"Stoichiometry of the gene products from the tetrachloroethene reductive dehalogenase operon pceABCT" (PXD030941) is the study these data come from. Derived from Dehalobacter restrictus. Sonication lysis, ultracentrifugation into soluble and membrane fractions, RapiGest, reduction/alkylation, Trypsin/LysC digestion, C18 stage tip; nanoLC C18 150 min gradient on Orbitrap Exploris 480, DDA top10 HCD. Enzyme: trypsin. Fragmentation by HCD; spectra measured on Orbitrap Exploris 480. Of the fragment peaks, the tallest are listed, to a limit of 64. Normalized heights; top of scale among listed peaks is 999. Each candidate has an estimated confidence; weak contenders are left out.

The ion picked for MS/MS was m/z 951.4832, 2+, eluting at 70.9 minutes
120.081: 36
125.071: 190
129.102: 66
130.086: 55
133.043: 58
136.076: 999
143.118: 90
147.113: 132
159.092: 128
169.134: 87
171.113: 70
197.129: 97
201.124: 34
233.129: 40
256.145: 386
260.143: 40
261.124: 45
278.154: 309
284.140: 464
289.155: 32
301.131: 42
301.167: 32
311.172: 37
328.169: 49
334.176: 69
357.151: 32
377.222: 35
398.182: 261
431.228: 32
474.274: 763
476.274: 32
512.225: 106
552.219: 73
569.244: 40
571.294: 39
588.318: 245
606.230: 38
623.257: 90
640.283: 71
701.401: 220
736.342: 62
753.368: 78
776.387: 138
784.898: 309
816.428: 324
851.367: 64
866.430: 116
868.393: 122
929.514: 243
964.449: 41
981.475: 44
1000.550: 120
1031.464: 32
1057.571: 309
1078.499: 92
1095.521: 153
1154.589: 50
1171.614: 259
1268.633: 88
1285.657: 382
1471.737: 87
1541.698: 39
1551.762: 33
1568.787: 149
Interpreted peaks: 147.11 [y1 +K] | 278.15 [y2 +M] | 377.22 [y3 +V] | 474.27 [y4 +P] | 588.32 [y5 +N] | 701.40 [y6 +L] | 816.43 [y7 +D] | 929.51 [y8 +I] | 1000.55 [y9 +A] | 1057.57 [y10 +G] | 1171.61 [y11 +N] | 1285.66 [y12 +N] | 1471.74 [y13 +W] | 1568.79 [y14 +P] | 784.90 [y14^2+] | 866.43 [y15^2+ +Y] | 171.11 [b2 +GL] | 334.18 [b3 +Y] | 431.23 [b4 +P] | 129.10 [y1-18] | 130.09 [y1-17] | 260.14 [y2-18] | 261.12 [y2-17] | 571.29 [y5-17] | 1154.59 [y11-17] | 1268.63 [y12-17] | 1551.76 [y14-17] | 776.39 [y14-17^2+] | 143.12 [a2] | 169.13 [PV-28 internal] | 197.13 [PV internal] | 256.15 [PW-28 internal] | 284.14 [PW internal] | 301.13 [WN internal] | 311.17 [NPV internal] | 328.17 [PVM internal] | 357.15 [NNGA internal] | 398.18 [PWN internal] | 512.23 [PWNN internal] | 569.24 [PWNNG internal] | 640.28 [PWNNGA internal] | 136.08 [immonium Y] | 159.09 [immonium W]
Suggested sequence: GLYPWNNGAIDLNPVMK (confidence 0.99)
Monoisotopic mass: 1900.9506 Da; Error: +0.7 ppm; Organism: Dehalobacter restrictus; Order not shown by the fragments: G1-L2